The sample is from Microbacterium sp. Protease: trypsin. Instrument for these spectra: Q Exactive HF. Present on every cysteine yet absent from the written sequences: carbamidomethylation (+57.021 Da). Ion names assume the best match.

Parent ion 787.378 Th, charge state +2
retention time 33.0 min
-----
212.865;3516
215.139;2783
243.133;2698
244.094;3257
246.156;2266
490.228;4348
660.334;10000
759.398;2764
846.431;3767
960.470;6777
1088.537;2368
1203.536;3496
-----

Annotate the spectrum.
246.16 is y2 | 490.23 is y4 | 660.33 is y6 | 759.40 is y7 | 846.43 is y8 | 960.47 is y9 | 1088.54 is y10 | 243.13 is b2 | 215.14 is a2 | 244.09 is internal QD

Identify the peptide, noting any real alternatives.
* LEQDQNSVAVDEAR (almost certain)

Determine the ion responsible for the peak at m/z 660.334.
What appears at m/z 660.334 is y6, namely the last 6 residues (AVDEAR), charge 1+.

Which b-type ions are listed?
b2.

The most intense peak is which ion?
The peak at m/z 660.334 is assigned to y6, which represents the last 6 residues (AVDEAR), charge 1+.